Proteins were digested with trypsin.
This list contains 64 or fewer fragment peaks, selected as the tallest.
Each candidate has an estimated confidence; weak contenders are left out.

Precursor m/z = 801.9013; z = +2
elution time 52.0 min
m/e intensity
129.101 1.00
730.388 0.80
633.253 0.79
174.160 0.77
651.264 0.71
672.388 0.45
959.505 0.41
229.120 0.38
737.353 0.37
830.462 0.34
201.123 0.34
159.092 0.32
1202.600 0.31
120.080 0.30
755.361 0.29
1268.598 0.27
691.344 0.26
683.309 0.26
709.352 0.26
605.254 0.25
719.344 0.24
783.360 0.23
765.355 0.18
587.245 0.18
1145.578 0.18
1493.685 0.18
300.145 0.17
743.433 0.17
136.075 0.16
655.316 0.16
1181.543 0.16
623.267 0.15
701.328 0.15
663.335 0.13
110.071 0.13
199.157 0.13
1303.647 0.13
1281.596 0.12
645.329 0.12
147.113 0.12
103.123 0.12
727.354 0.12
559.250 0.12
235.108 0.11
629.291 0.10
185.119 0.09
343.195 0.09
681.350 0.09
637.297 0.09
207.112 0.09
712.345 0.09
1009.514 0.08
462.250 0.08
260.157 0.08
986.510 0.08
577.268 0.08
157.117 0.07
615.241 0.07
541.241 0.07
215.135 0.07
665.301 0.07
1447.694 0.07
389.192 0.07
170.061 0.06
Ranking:
1) DLATGWESAPIDSLK | 99%
PTMs: none | Theoretical neutral mass: 1601.7937 Da | Mass error: -3.5 ppm | Intensity explained: 31% | Cleavages seen: 10 of 14
Peaks accounted for: {"y1-H2O": 129.101, "y1": 147.113, "imm(W)": 159.092, "a2": 201.123, "b2": 229.120, "int(LATG)": 343.195, "y4": 462.250, "y6": 672.388, "y7": 743.433, "y8": 830.462, "y9": 959.505, "y10": 1145.578, "y11": 1202.600, "y12": 1303.647}